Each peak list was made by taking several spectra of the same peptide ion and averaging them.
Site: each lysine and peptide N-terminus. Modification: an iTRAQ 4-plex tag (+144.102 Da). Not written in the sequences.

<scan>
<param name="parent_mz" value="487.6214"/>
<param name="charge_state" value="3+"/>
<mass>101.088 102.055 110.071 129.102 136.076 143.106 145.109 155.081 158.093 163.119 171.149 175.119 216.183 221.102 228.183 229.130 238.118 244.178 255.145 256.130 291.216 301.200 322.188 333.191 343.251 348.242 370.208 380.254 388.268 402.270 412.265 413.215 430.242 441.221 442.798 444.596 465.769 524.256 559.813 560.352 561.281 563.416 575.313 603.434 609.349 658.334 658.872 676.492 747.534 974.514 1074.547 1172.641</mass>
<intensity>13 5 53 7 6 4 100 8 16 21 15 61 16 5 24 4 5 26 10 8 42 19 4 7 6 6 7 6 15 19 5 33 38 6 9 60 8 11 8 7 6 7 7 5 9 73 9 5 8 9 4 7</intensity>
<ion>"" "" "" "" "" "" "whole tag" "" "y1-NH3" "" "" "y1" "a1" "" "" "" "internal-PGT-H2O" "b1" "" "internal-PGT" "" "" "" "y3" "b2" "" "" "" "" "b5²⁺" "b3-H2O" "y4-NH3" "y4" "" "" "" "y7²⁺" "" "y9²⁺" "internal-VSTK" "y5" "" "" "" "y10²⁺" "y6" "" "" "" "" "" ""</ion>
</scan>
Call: VVSTKPMPGTR
Confidence: confident
Modified residues: only the fixed ones | Elemental formula: C58[13C]6H113N17[15N]2O17S | Explained intensity: 52% | Bond coverage: 8 of 10 | Protein: Glycerate dehydrogenase HPR, peroxisomal (HPR, Q9C9W5) | Residues: 18-28 | Stretches of unproven order: S3-T4, G9-T10

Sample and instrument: Taxon: Arabidopsis thaliana. The data were collected using HCD fragmentation.